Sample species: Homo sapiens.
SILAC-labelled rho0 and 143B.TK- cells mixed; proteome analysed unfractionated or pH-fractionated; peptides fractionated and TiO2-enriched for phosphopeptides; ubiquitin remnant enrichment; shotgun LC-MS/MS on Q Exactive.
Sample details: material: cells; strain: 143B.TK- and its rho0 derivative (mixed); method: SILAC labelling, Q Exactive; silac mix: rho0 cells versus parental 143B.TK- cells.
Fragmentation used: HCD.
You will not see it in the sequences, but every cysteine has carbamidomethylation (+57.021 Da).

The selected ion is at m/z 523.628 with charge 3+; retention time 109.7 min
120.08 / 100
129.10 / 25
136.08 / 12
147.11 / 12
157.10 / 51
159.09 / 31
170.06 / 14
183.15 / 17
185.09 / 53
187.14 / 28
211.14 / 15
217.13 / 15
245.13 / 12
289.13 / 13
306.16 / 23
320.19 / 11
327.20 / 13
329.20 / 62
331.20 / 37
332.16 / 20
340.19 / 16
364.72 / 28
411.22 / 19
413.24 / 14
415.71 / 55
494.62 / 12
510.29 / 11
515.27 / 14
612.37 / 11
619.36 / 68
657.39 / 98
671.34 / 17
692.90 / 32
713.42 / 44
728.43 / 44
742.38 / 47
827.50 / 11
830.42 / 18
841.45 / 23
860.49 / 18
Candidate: SPFPLEAVAPTKPSK
P(correct): 99%
Mods: none; Formula: C73H117N17O21; Matched intensity: 76%; Cleavages seen: 9 of 14; From protein: Filamin-A (FLNA, P21333); Position in protein: 1055-1069; Organism: Homo sapiens; Neutral mass: 1567.862 Da; Order not shown by the fragments: P4-E6, P10-K12, P13-S14
Identified fragments: 120.08 is Imm-F; 657.39 is y6; 619.36 is y12++; 329.20 is y6++; 185.09 is b2; 157.10 is a2; 742.38 is b7; 728.43 is y7; 331.20 is y3; 692.90 is y13++; 364.72 is y7++; 129.10 is y1-H2O; 841.45 is b8; 332.16 is b3; 411.22 is int. PLEA; 183.15 is int. PL-CO; 671.34 is b6; 340.19 is int. PLE; 211.14 is int. PL; 217.13 is int. PF-CO; 413.24 is y12+++; 327.20 is int. PTK; 494.62 is y14+++; 245.13 is int. PF; 147.11 is y1; 827.50 is y8; 320.19 is y6-H2O++; 510.29 is int. PLEAV